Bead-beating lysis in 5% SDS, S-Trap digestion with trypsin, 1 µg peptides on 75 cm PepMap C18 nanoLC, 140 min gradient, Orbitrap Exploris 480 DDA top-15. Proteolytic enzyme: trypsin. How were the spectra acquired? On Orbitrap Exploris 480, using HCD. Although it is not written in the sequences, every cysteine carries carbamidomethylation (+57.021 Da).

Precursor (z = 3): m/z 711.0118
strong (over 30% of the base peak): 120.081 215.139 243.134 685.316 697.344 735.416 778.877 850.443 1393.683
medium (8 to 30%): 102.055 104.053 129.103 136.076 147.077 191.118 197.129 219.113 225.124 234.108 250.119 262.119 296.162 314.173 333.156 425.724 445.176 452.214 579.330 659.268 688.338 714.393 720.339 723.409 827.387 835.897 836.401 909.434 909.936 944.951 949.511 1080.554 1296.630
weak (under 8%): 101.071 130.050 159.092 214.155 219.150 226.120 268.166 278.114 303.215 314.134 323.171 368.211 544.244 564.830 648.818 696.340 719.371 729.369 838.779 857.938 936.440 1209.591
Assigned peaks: y12^2 = 697.344 | Imm-F = 120.081 | a2 = 215.139 | y7 = 850.443 | y13^2 = 778.877 | y12 = 1393.683 | y6 = 735.416 | b2 = 243.134 | y1-H2O = 129.103 | y14^2 iso1 = 836.401 | int(FN) = 262.119 | y16^2 = 944.951 | y8 = 949.511 | int(AFN) = 333.156 | y14^2 = 835.897 | y15^2 iso1 = 909.936 | int(NY-CO) = 250.119 | y15^2 = 909.434 | y9 = 1080.554 | Imm-Y = 136.076 | b2-H2O = 225.124 | b3-H2O = 296.162 | int(AF-CO) = 191.118 | b3 = 314.173 | a1 = 102.055 | y12-H2O^2 = 688.338 | b6-H2O = 720.339 | int(PSEM) = 445.176 | Imm-M = 104.053 | y11 = 1296.630 | y14-NH3^2 = 827.387 | int(PSEMVN[Deamidated]) = 659.268 | int(AF) = 219.113 | y4 = 579.330 | y7^2 = 425.724 | int(PSE) = 314.134 | int(PSEMV) = 544.244 | y11^2 = 648.818 | y10 = 1209.591 | y2 = 303.215 | y16-NH3^2 = 936.440 | y6^2 = 368.211 | int(NY) = 278.114
Candidate peptides:
1. ELAFNYPSEMVN[Deamidated]GVFERK | secure, 99%
Molecular formula: C96H143N23O30S | Error: +2.1 ppm | Bonds covered: 13 of 17 | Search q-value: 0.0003 | Neutral mass: 2130.014 Da